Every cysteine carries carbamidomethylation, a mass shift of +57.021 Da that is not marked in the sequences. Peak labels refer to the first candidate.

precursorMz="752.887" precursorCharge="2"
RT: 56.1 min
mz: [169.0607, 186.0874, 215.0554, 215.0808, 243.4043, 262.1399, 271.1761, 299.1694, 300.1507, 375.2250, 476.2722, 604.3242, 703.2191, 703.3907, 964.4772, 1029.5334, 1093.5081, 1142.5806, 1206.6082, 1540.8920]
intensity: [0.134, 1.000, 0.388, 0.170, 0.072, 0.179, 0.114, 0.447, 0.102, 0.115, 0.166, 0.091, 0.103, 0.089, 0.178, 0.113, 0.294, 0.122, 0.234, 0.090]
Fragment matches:
* 186.0874 = b2
* 299.1694 = b3
* 1093.5081 = y9
* 1206.6082 = y10
* 262.1399 = y2
* 964.4772 = y8
* 476.2722 = y4
* 169.0607 = b2-NH3
* 375.2250 = y3
* 271.1761 = a3
* 604.3242 = y5
* 703.3907 = y6
Putative IDs:
1) ANILENM[Oxidation]VQTLDK | very strong
Mods: oxidation on M7 | Calculated monoisotopic mass: 1503.7603 Da | Matched intensity: 72% | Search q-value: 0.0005 | Protein match: Coatomer subunit beta (SEC26, P41810) | Residues: 437-449 | Species: Saccharomyces cerevisiae

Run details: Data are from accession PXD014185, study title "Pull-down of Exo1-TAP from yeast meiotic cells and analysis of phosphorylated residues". Species of origin: Saccharomyces cerevisiae. Experimental condition: strain: VBD2070; material: meiotic cells; genotype: ndt80 deletion, Exo1-TAP, inducible CDC5; treatment: CDC5 induction; time: 8 h 15 min in meiosis (1 h 15 min after CDC5 induction); medium: sporulation medium; extract: Exo1-TAP pull-down, excised gel band. The protease used was trypsin. The instrument was Q Exactive HF-X, and the fragmentation method was HCD.